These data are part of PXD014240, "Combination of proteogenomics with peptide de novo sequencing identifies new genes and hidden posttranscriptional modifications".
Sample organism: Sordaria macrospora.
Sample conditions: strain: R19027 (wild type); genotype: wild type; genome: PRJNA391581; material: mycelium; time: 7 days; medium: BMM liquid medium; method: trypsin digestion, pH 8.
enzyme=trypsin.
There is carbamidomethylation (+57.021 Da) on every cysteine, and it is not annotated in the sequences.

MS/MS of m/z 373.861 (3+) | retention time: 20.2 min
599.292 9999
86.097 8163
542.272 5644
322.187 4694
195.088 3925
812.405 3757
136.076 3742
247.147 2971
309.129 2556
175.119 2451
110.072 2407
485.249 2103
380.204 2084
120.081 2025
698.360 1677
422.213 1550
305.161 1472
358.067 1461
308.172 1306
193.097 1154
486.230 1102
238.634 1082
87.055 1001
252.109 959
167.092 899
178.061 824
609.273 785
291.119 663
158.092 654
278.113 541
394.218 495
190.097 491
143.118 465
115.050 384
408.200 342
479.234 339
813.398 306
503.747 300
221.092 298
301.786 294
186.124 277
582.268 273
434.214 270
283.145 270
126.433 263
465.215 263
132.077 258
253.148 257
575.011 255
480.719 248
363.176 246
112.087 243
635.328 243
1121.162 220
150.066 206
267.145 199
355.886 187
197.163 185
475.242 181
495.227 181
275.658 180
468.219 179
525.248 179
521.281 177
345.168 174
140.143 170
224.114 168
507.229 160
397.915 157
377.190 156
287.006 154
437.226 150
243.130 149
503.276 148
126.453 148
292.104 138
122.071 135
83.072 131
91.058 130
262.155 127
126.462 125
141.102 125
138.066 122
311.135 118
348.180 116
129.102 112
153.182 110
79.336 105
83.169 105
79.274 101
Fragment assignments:
- 175.12: y1
- 322.19: y2
- 485.25: y3
- 243.13: y3(2+)
- 542.27: y4
- 599.29: y5
- 698.36: y6
- 812.41: y7
- 475.24: y8(2+)
- 503.75: y9(2+)
- 308.17: b3
- 422.21: b4
- 521.28: b5
- 635.33: b7
- 158.09: y1-NH3
- 305.16: y2-NH3
- 468.22: y3-NH3
- 525.25: y4-NH3
- 582.27: y5-NH3
- 495.23: y9-NH3(2+)
- 503.28: b5-H2O
- 143.12: a2
- 394.22: a4
- 115.05: internal-GG
- 167.09: internal-GH-CO
- 193.10: internal-GY-CO
- 195.09: internal-GH
- 221.09: internal-GY
- 224.11: internal-HN-CO
- 252.11: internal-HN
- 278.11: internal-GGY
- 309.13: internal-GHN
- 408.20: internal-GHNV
- 86.10: immonium L/I
- 87.06: immonium N
- 110.07: immonium H
- 112.09: immonium R-NH3
- 120.08: immonium F
- 136.08: immonium Y
Candidates, best first:
  LGHNVGGYFR (prob. 0.99)
Bond coverage: 9 of 9; Protein: Glycoside hydrolase family 2 protein (SMACR_00262, A0A8S9A1G0); Protein positions: 210-219; Protein's organism: Sordaria macrospora; Precursor neutral mass: 1118.561 Da